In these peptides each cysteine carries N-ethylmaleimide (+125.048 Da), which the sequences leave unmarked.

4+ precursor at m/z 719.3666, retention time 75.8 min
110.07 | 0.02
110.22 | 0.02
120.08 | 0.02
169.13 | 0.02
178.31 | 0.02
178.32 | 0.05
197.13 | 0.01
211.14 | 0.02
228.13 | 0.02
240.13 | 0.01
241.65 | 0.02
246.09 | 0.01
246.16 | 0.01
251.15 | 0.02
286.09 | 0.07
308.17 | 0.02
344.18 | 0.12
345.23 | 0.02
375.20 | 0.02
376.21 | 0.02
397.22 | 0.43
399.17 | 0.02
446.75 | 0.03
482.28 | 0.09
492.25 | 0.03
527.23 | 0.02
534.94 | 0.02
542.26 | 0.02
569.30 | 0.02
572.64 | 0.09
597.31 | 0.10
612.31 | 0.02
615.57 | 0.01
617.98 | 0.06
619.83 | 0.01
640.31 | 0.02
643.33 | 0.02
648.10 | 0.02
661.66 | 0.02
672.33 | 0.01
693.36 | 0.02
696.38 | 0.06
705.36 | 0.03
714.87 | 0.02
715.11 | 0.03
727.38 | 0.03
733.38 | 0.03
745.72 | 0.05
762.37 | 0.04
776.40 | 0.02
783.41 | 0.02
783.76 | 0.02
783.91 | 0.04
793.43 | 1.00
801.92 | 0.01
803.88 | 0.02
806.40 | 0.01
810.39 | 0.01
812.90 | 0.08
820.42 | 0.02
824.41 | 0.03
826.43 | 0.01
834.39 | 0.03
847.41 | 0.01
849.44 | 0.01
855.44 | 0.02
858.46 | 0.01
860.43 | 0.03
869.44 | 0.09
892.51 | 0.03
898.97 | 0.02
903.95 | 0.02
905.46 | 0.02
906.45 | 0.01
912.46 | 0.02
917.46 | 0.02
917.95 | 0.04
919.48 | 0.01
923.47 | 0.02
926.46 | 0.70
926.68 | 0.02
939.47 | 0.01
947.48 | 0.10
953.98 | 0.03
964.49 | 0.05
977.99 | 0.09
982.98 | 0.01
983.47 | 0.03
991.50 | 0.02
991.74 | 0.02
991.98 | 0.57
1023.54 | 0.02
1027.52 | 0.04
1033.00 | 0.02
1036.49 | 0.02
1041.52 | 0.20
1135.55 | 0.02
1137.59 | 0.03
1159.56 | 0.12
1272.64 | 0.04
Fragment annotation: y2+ 246.16, y3+ 345.23, y4+ 482.28, y4++ 241.65, y5+ 597.31, y6+ 696.38, y7+ 793.43, y7++ 397.22, y8+ 892.51, y8++ 446.75, y9+ 1023.54, y10+ 1137.59, y10++ 569.30, y13++ 733.38, y14++ 801.92, y14+++ 534.94, y15++ 858.46, y15+++ 572.64, y17++ 964.49, y17+++ 643.33, y20+++ 745.72, y21+++ 783.41, y22++++ 619.83, y23++++ 648.10, b2+ 286.09, b3+ 399.17, b4+ 527.23, b5+ 640.31, b7+ 834.39, b8+ 947.48, b10+ 1159.56, b11+ 1272.64, b12++ 705.36, b13++ 762.37, b14++ 812.90, b14+++ 542.26, b15++ 869.44, b16++ 926.46, b16+++ 617.98, b17++ 991.98, b17+++ 661.66, b18++ 1041.52, y7-NH3+ 776.40, y15-H2O++ 849.44, b15-H2O++ 860.43, b16-H2O++ 917.46, b16-NH3++ 917.95, b17-H2O++ 982.98, b17-NH3++ 983.47, b18-NH3++ 1033.00, a7+ 806.40, a8+ 919.48, p-H2O++++ 714.87, p-NH3++++ 715.11, internal-VP-CO 169.13, internal-VP 197.13, internal-IP 211.14, internal-IN 228.13, internal-NM 246.09, internal-HI 251.15, internal-LGH 308.17, imm H 110.07
ID: GCIQLGHIPDIHNTINMVPVDHVAR (very high)
Mods: only the fixed ones
Error: -1.9 ppm
Share of listed intensity explained: 83%
Cleavages seen: 20 of 24
Neutral mass: 2873.437 Da

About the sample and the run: Species in the dataset: Yarrowia lipolytica and Rhodotorula toruloides. The sample: strain: IFO0880; material: cells; method: label-free data-dependent acquisition, Orbitrap Fusion Lumos. The proteins were cleaved with trypsin. Note that fragmentation was by HCD.